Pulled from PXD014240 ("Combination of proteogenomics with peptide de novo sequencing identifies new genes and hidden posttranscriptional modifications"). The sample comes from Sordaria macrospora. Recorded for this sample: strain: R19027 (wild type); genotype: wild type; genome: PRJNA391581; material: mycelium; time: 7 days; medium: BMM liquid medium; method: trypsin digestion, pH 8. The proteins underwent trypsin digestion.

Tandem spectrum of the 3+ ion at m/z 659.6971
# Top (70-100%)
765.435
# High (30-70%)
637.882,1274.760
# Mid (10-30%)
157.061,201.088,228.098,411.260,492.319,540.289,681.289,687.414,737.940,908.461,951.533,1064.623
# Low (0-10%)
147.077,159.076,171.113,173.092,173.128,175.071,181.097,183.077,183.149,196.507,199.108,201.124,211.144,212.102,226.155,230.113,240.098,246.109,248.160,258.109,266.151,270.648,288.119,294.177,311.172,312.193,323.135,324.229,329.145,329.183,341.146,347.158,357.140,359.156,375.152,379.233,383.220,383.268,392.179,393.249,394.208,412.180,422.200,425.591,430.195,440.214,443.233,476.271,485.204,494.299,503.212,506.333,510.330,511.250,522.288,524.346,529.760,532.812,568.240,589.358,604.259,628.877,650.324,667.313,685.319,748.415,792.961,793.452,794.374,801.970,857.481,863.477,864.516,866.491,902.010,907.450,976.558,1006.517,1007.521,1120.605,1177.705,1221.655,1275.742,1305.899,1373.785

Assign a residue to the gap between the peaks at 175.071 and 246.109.
Gap 71.038: alanine (A), residue mass 71.037.

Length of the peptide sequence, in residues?
Peptide length = 19 residues.

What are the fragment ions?
443.233 [y4] | 540.289 [y5 +P] | 270.648 [y5++] | 765.435 [y7 +PK] | 383.220 [y7++] | 864.516 [y8 +V] | 951.533 [y9 +S] | 476.271 [y9++] | 1064.623 [y10 +L] | 532.812 [y10++] | 1177.705 [y11 +I] | 589.358 [y11++] | 1274.760 [y12 +P] | 637.882 [y12++] | 687.414 [y13++ +V] | 737.940 [y14++ +T] | 801.970 [y15++ +Q] | 866.491 [y16++ +E] | 902.010 [y17++ +A] | 175.071 [b2 +SS] | 246.109 [b3 +A] | 375.152 [b4 +E] | 503.212 [b5 +Q] | 604.259 [b6 +T] | 748.415 [y7-NH3] | 628.877 [y12-H2O++] | 792.961 [y15-H2O++] | 793.452 [y15-NH3++] | 857.481 [y16-H2O++] | 157.061 [b2-H2O] | 228.098 [b3-H2O] | 357.140 [b4-H2O] | 485.204 [b5-H2O] | 685.319 [b7-H2O] | 147.077 [a2] | 347.158 [a4] | 159.076 [int SA] | 173.092 [int AE-CO] | 173.128 [int TV-CO] | 183.077 [int AE-H2O] | 183.149 [int PI-CO] | 201.088 [int AE] | 201.124 [int TV] | 211.144 [int PI] | 212.102 [int QT-H2O] | 226.155 [int PK] | 230.113 [int QT] | 240.098 [int EQ-H2O] | 258.109 [int EQ] | 288.119 [int SAE] | 311.172 [int QTV-H2O] | 324.229 [int PIL] | 329.145 [int AEQ] | 329.183 [int QTV] | 341.146 [int EQT-H2O] | 359.156 [int EQT] | 411.260 [int TVPI] | 430.195 [int AEQT] | 510.330 [int PILSV]

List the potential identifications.
#1 SSAEQTVPILSVPKPPGNR (0.99)

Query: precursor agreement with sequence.
The deviation from the calculated m/z of 659.6970 is +0.2 ppm.

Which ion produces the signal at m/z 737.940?
The ion observed at m/z 737.940 is y14++. It represents the last 14 residues (TVPILSVPKPPGNR), charge 2+.

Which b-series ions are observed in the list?
b2, b3, b4, b5 and b6.

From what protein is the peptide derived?
Calcium-transporting ATPase (SMACR_03383, A0A8S8ZPZ8), residues 1433 to 1451.